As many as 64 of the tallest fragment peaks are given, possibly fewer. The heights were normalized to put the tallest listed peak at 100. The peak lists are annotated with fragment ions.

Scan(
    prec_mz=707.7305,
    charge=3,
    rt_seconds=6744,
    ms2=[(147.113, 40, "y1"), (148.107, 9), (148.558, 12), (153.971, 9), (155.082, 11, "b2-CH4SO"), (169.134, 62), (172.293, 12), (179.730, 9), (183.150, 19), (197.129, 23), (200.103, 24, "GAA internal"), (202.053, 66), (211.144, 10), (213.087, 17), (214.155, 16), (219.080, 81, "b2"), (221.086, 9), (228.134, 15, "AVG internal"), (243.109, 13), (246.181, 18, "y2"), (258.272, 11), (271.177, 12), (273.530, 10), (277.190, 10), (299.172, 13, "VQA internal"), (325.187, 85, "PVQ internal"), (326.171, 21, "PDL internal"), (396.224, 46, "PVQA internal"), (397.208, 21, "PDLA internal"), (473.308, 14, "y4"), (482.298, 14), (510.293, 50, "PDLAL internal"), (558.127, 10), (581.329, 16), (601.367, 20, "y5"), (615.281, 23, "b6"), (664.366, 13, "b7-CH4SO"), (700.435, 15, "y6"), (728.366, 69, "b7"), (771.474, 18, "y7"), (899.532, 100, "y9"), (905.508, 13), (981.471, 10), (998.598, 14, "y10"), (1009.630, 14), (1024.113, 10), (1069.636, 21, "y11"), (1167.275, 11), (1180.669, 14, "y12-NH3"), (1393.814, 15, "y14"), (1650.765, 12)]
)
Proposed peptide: AM[+15.9949]PDLALPVQAVGAAVQNLVK 99%
Calculated monoisotopic mass: 2120.1664 Da
Mass error: +1.6 ppm
Share of listed intensity explained: 63%
Bond coverage: 12 of 20
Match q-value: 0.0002
Stretches of unproven order: A1-M2, P3-A6, P8-Q10, G13-A14, N18-L19

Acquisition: Proteolysis: trypsin. Data were collected on Q Exactive.